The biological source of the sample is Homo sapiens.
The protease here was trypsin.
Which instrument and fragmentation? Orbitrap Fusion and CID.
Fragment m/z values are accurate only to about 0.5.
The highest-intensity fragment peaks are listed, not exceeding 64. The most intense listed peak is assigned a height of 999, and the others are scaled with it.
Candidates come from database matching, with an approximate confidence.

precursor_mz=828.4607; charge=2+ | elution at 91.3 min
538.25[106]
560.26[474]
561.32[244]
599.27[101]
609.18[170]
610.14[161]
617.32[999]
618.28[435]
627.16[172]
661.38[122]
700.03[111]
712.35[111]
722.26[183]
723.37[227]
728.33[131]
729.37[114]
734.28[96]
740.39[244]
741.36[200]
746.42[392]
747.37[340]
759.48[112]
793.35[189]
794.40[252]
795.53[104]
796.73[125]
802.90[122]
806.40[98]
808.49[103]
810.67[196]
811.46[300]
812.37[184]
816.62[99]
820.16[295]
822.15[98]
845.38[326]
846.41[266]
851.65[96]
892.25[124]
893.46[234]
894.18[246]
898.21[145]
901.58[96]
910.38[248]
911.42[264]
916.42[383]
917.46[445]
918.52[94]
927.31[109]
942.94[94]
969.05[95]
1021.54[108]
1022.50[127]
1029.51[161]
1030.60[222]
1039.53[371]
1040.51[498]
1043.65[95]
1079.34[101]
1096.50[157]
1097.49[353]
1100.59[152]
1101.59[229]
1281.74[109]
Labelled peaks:
560.26,y3 +PSK(tmt)
617.32,y4 +G
746.42,y5 +E
845.38,y6 +V
916.42,y7 +A
1029.51,y8 +I
1100.59,y9 +A
700.03,y13(2+)
627.16,b8
740.39,b9 +I
811.46,b10 +A
910.38,b11 +V
1039.53,b12 +E
1096.50,b13 +G
538.25,b7-18
609.18,b8-18
722.26,b9-18
793.35,b10-18
1021.54,b12-18
599.27,y4-18 or a8
728.33,y5-18 or y14(2+)
618.28,y4+i
812.37,b10+i
Sequence: EAGAGGLAIAVEGPSK(tmt)
Probability correct: 99%
Modifications: a TMT 6/10/11-plex tag on K16
Molecular formula: C69[13C]4H123N18[15N]O24
Intensity explained: 46%
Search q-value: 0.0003
From protein: Filamin-A (FLNA, P21333)
Location: 2265-2280
Organism: Homo sapiens
Neutral mass: 1654.907 Da
Order taken from the database: E1-G3, A4-L7, P14-K16